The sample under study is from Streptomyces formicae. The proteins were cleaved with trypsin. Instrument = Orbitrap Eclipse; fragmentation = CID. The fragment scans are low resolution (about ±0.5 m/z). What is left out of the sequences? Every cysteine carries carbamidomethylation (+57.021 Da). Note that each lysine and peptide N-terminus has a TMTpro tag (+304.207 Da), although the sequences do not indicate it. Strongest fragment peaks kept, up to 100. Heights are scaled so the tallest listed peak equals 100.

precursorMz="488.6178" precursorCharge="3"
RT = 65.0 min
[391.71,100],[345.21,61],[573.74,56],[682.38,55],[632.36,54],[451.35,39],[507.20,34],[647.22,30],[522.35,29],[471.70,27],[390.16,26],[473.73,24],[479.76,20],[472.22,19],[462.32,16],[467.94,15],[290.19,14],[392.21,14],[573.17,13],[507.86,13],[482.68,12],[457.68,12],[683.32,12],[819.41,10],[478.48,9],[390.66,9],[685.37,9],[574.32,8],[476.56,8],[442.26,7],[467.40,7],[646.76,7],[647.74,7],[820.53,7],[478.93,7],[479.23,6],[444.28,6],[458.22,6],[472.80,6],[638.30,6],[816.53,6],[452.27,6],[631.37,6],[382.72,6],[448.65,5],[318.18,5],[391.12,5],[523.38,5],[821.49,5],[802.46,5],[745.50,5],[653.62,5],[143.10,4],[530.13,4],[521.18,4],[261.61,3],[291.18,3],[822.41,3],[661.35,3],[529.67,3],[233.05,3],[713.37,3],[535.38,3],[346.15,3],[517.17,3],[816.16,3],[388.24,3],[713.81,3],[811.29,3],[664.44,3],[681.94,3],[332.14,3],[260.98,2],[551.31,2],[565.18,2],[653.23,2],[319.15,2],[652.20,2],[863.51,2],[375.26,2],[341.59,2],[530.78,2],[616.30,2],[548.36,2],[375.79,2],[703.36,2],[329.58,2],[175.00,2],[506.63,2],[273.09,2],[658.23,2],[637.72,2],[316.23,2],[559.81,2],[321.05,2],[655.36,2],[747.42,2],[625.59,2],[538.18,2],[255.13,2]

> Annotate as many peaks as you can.
m/z 451.35: y1 +K
m/z 522.35: y2 +A
m/z 685.37: y3 +Y
m/z 391.71: y4 2+ +P
m/z 535.38: b2 +ET
m/z 682.38: b3 +F
m/z 390.16: b4 2+ +P
m/z 471.70: b5 2+ +Y
m/z 507.20: b6 2+ or a2
m/z 482.68: parent-H2O 3+
m/z 452.27: y1 M+1
m/z 523.38: y2 M+1
m/z 683.32: b3 M+1

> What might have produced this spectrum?
ETFPYAK
Match confidence: secure
Alternatives: none close